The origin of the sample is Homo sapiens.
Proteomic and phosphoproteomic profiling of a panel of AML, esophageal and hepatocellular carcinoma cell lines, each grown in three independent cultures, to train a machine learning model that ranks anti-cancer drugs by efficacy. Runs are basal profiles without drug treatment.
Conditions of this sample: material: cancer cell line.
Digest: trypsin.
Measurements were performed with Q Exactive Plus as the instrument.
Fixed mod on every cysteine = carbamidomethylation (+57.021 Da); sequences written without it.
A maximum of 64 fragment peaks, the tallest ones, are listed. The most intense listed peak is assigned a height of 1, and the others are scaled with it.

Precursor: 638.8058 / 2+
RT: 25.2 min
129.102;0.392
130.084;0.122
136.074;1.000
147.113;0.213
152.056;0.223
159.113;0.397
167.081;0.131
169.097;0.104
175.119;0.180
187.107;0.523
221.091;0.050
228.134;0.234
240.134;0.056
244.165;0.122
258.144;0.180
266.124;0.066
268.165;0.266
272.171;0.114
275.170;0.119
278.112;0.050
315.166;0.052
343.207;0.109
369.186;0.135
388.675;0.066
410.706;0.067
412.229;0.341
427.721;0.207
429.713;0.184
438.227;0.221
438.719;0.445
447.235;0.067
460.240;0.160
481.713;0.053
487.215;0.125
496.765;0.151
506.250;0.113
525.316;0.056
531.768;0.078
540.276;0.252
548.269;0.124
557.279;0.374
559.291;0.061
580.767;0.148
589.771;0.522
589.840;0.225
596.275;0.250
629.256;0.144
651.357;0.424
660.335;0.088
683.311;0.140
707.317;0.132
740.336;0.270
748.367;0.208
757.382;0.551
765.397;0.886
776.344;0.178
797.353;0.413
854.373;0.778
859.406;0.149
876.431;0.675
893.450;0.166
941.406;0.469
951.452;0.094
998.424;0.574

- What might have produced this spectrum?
  #1 VSVQNGS[Phospho]IHQK, 0.99

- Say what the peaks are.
  129.102 y1-H2O+, 130.084 y1-NH3+, 147.113 y1+, 159.113 a2+, 169.097 b2-H2O+, 187.107 b2+, 258.144 y2-NH3+, 268.165 b3-H2O+, 275.170 y2+, 315.166 int(SVQ), 412.229 y3+, 447.235 y8-H3PO4++, 487.215 y8-H2O++, 496.765 y9-H3PO4++, 525.316 y4+, 540.276 y10-H3PO4++, 580.767 y10-NH3++, 651.357 y6-H3PO4+, 765.397 y7-H3PO4+, 893.450 y8-H3PO4+

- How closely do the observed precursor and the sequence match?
  m/z (calc) = 638.8059; error = -0.2 ppm.